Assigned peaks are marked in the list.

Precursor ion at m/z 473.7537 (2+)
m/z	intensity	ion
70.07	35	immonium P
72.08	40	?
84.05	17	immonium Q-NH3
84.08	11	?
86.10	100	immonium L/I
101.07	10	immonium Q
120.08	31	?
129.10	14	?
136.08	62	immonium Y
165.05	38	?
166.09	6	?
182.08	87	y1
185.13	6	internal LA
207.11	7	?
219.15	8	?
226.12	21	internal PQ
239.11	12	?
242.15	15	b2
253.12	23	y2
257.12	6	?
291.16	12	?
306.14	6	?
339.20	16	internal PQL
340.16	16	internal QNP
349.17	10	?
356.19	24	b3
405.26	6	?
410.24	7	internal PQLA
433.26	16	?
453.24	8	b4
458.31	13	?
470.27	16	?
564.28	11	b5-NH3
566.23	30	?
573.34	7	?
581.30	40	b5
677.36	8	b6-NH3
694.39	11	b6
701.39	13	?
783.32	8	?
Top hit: LQNPQLAY
Estimated confidence: secure
Precursor mass error: +0.9 ppm | Matched intensity: 63% | Bonds covered: 6 of 7 | Precursor neutral mass: 945.493 Da

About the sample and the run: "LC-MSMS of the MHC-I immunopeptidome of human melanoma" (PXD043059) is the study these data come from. The material is from Homo sapiens. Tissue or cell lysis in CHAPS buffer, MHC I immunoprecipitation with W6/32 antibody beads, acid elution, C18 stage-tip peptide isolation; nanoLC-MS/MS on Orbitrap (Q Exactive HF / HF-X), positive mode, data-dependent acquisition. Experimental condition: extract: MHC class I immunoprecipitated peptides. Sample preparation did not include digestion with a protease.